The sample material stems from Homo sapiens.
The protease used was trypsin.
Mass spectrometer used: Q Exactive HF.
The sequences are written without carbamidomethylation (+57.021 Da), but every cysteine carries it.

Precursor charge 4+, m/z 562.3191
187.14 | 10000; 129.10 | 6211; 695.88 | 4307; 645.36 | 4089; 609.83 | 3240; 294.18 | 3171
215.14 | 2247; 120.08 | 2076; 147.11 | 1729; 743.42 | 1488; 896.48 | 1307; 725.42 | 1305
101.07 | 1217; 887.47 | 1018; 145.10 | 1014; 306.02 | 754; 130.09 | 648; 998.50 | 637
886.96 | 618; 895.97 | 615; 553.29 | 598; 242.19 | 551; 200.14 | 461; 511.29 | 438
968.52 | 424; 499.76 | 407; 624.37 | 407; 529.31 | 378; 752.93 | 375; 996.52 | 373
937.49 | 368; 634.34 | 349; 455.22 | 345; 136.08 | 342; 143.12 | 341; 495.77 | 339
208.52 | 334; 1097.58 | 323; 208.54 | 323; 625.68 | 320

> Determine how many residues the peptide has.
Its length is 20 residues.

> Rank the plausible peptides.
TILKDATLTALDRGQQQVFK
Probability: 0.99
Other contenders: none in contention

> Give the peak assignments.
- imm(Q), 101.07
- imm(F), 120.08
- y1-H2O, 129.10
- y1-NH3, 130.09
- y1, 147.11
- a2, 187.14
- b2, 215.14
- int. LK, 242.19
- y2, 294.18
- y8++, 495.77
- y9++, 553.29
- y10++, 609.83
- b6-H2O, 624.37
- y11++, 645.36
- y12++, 695.88
- b7-H2O, 725.42
- b7, 743.42
- y16-H2O++, 886.96
- y16-NH3++, 887.47
- y16++, 895.97
- b18-NH3++, 968.52

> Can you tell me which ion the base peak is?
At m/z 187.14: a2, corresponding to the first 2 residues (TI), charge 1+, minus CO.

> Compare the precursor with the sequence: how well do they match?
Calculated m/z 562.3180 implies an error of +1.9 ppm.